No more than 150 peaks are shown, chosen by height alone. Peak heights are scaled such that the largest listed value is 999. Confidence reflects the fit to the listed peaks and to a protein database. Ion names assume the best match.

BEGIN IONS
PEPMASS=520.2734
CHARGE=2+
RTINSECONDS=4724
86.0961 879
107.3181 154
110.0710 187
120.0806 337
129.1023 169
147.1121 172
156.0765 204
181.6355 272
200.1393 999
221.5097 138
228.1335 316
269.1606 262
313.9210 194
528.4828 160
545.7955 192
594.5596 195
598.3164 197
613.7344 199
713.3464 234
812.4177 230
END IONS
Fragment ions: 156.0765: y1 +H, 269.1606: y2 +L, 598.3164: y5 +SLE, 713.3464: y6 +D, 812.4177: y7 +V, 228.1335: b2 +NL, 200.1393: a2, 86.0961: imm(L/I), 110.0710: imm(H)
Shortlist:
  NLVDSLELH - confident
Elemental formula: C45H74N12O16 | Explained intensity: 62% | Bond coverage: 5 of 8 | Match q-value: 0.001 | Precursor neutral mass: 1038.532 Da | Specificity: one end was not made by the enzyme

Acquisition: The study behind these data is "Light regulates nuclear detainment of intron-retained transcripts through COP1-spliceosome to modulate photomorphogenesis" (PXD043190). organism=Arabidopsis thaliana. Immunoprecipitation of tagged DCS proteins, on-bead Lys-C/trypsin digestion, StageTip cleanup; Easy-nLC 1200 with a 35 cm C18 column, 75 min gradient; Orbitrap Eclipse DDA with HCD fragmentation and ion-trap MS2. Sample details: genotype: DCS2 overexpression (YFP tag); treatment: immunoprecipitation bait DCS2 (YFP tag). The proteins were cleaved with trypsin. Fragmentation was done with HCD.